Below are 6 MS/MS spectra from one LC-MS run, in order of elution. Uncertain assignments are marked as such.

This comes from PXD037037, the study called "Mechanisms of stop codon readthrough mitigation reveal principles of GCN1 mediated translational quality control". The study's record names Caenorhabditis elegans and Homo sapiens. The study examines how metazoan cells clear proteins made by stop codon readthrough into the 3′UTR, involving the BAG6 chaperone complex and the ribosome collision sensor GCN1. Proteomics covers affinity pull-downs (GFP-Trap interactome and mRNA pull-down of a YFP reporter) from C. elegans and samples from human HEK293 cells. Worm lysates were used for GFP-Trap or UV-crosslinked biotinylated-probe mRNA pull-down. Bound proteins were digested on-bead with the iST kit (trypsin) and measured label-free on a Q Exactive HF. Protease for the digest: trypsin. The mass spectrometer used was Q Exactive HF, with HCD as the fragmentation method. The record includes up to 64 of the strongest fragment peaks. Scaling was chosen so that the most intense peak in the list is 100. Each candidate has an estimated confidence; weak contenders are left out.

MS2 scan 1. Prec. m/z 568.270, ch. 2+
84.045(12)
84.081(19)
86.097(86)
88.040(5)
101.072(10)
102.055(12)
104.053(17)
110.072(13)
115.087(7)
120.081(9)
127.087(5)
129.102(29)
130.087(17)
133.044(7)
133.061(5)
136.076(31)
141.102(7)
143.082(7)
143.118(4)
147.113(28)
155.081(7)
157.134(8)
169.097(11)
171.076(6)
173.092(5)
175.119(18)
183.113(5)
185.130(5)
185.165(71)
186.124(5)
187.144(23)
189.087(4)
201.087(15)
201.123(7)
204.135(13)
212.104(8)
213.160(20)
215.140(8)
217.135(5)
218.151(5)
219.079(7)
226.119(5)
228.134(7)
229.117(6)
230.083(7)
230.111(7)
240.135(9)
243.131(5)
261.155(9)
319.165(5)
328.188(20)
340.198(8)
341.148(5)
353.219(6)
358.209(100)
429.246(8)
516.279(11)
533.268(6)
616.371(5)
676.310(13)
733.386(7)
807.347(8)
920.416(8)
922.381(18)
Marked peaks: 147.113 -> y1+ +K | 204.135 -> y2+ +G | 261.155 -> y3+ +G | 358.209 -> y4+ +P | 429.246 -> y5+ +A | 516.279 -> y6+ +S | 676.310 -> y7+ +C[Carbamidomethyl] | 807.347 -> y8+ +M | 922.381 -> y9+ +D | 213.160 -> b2+ +VL | 328.188 -> b3+ +D | 129.102 -> y1-H2O+ | 130.087 -> y1-NH3+ | 186.124 -> y2-H2O+ | 340.198 -> y4-H2O+ | 185.165 -> a2+ | 127.087 -> internal PG-CO | 141.102 -> internal AP-CO | 155.081 -> internal PG | 169.097 -> internal AP | 201.123 -> internal LD-CO | 212.104 -> internal PGG | 226.119 -> internal APG | 229.117 -> internal LD | 84.081 -> imm K-NH3 | 86.097 -> imm L/I | 88.040 -> imm D | 104.053 -> imm M | 133.044 -> imm C(cam)
Sequence: VLDMC[Carbamidomethyl]SAPGGK via the M+1 peak - confident

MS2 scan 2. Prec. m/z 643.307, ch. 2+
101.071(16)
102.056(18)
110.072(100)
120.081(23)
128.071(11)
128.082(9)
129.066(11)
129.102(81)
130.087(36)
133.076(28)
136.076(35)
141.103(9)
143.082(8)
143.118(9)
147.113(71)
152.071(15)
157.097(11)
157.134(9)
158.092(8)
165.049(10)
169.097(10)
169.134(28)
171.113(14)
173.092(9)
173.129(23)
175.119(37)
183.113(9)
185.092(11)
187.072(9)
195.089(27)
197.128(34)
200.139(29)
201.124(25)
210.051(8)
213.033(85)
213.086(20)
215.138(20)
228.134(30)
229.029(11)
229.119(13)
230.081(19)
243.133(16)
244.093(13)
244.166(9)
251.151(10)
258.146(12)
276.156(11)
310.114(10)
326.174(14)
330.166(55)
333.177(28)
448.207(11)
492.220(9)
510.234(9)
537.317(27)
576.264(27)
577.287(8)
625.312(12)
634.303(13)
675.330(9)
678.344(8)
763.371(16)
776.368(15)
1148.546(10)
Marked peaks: 147.113 -> y1+ +K | 276.156 -> y2+ +E | 333.177 -> y3+ +G | 448.207 -> y4+ +D | 576.264 -> y6+ +GA | 675.330 -> y7+ +V | 776.368 -> y8+ +T | 1148.546 -> y12+ | 195.089 -> b2+ +HG | 310.114 -> b3+ +D | 510.234 -> b5+ +SI | 129.102 -> y1-H2O+ | 130.087 -> y1-NH3+ | 258.146 -> y2-H2O+ | 492.220 -> b5-H2O+ | 634.303 -> precursor-H2O++ | 228.134 -> internal VGA | 244.093 -> internal GAD | 102.056 -> imm E | 110.072 -> imm H
Sequence: HGDSITVGADGEK - confident

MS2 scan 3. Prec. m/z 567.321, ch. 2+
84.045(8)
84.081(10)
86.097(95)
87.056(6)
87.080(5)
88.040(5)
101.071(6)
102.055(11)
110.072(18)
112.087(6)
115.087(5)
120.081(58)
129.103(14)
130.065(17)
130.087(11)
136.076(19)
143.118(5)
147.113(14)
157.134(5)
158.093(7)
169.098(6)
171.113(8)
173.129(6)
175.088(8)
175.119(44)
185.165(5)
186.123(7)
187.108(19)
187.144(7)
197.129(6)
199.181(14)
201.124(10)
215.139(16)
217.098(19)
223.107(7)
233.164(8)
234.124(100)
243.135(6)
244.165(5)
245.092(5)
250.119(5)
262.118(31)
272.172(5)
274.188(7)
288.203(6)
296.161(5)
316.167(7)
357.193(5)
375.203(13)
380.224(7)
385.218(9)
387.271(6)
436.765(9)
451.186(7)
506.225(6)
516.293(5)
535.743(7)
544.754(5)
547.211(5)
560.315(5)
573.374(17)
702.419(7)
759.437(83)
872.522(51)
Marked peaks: 175.119 -> y1+ +R | 274.188 -> y2+ +V | 387.271 -> y3+ +I | 573.374 -> y4+ +K[Carboxymethyl] | 702.419 -> y5+ +E | 759.437 -> y6+ +G | 380.224 -> y6++ | 872.522 -> y7+ +L | 436.765 -> y7++ | 262.118 -> b2+ +NF | 375.203 -> b3+ +L | 158.093 -> y1-NH3+ | 245.092 -> b2-NH3+ | 357.193 -> b3-H2O+ | 87.056 -> a1+ | 234.124 -> a2+ | 143.118 -> internal LG-CO | 171.113 -> internal LG | 84.045 -> imm E-H2O | 86.097 -> imm L/I | 102.055 -> imm E | 112.087 -> imm R-NH3 | 120.081 -> imm F
Sequence: NFLGEK[Carboxymethyl]IVR - likely

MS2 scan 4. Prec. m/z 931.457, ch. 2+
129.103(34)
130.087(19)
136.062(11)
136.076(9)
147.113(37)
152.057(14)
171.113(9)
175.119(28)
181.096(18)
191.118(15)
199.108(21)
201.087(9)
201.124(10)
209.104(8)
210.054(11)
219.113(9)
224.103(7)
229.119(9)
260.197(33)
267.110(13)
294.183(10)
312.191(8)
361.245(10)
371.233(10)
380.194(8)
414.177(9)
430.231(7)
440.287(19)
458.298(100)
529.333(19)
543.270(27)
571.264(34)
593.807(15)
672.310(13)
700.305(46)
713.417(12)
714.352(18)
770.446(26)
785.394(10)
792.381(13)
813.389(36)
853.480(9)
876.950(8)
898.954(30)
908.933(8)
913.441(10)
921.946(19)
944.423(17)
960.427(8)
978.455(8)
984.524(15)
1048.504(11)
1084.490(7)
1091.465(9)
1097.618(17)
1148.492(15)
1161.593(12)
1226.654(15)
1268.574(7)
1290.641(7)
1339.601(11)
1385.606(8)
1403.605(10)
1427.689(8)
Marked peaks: 147.113 -> y1+ +K | 260.197 -> y2+ +L | 361.245 -> y3+ +T | 458.298 -> y4+ +P | 529.333 -> y5+ +A | 713.417 -> y7+ +PS | 770.446 -> y8+ +G | 1048.504 -> y10+ +M[Oxidation]M | 1161.593 -> y11+ +I | 1290.641 -> y12+ +E | 1427.689 -> y13+ +H | 714.352 -> y13++ | 219.113 -> b2+ +AF | 571.264 -> b6+ | 700.305 -> b7+ +E | 813.389 -> b8+ +I | 960.427 -> b9+ +M[Oxidation] | 1091.465 -> b10+ +M | 1148.492 -> b11+ +G | 1403.605 -> b14+ +PSA | 129.103 -> y1-H2O+ | 130.087 -> y1-NH3+ | 440.287 -> y4-H2O+ | 984.524 -> y10-CH4SO+ | 1084.490 -> b11-CH4SO+ | 1268.574 -> b13-CH4SO+ | 1339.601 -> b14-CH4SO+ | 1385.606 -> b14-H2O+ | 191.118 -> a2+ | 543.270 -> a6+ | 672.310 -> a7+ | 785.394 -> a8+ | 898.954 -> precursor-CH4SO++ | 921.946 -> precursor-H2O++ | 171.113 -> internal PT-CO | 181.096 -> internal PT-H2O | 199.108 -> internal PT | 209.104 -> internal AH | 267.110 -> internal HE | 294.183 -> internal PTL-H2O | 312.191 -> internal PTL | 380.194 -> internal HEI
Sequence: AFGSAHEIM[Oxidation]MGPSAPTLK via the M+1 peak - possible; or AFGSAHEIMM[Oxidation]GPSAPTLK via the M+1 peak - possible
The site of the modification is ambiguous.

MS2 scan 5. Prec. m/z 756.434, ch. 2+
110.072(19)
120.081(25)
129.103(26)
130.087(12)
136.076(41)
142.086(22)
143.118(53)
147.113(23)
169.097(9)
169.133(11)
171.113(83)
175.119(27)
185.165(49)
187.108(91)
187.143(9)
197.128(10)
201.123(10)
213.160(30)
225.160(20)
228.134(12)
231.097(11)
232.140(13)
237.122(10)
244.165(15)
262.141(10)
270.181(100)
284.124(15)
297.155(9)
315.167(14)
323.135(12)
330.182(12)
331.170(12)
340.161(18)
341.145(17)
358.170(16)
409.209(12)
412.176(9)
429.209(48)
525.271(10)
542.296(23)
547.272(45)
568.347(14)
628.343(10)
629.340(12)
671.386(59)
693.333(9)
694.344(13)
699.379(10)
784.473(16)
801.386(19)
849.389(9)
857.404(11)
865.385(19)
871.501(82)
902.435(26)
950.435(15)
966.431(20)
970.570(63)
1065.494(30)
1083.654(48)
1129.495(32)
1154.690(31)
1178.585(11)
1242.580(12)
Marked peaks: 175.119 -> y1+ +R | 671.386 -> y7+ | 784.473 -> y8+ +L | 871.501 -> y9+ +S | 970.570 -> y10+ +V | 1083.654 -> y11+ +L | 1154.690 -> y12+ +A | 358.170 -> b3+ +GNK[Carboxymethyl] | 429.209 -> b4+ +A | 542.296 -> b5+ +L | 340.161 -> b3-H2O+ | 341.145 -> b3-NH3+ | 525.271 -> b5-NH3+
Sequence: GNK[Carboxymethyl]ALVSLPTGAGIR - likely

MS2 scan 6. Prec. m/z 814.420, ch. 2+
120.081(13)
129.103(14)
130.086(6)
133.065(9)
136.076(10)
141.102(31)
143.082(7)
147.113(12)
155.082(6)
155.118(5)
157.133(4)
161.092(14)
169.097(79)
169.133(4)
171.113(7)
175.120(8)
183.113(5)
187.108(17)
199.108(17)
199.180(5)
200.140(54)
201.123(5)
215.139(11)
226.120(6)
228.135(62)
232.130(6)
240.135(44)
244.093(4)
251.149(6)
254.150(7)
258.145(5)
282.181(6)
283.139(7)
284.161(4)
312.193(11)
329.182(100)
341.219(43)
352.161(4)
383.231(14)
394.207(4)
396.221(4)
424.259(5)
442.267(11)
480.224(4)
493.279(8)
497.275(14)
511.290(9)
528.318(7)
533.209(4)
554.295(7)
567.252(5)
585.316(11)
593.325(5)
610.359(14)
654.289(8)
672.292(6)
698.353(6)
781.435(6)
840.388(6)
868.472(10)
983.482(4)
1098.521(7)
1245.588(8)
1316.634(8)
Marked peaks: 161.092 -> y2+ +AA | 232.130 -> y3+ +A | 329.182 -> y4+ +P | 497.275 -> y6+ +PA | 554.295 -> y7+ +G | 698.353 -> y9+ +GS | 228.135 -> b2+ +NL | 341.219 -> b3+ +I | 442.267 -> b4+ +T | 143.082 -> y2-H2O+ | 424.259 -> b4-H2O+ | 511.290 -> b5-H2O+ | 610.359 -> b6-H2O+ | 200.140 -> a2+ | 141.102 -> internal PA-CO | 155.082 -> internal GP | 169.097 -> internal PA | 187.108 -> internal SV | 215.139 -> internal IT | 226.120 -> internal GPA | 240.135 -> internal APA
Sequence: NLITSVSSGAGSGPAPAAA - confident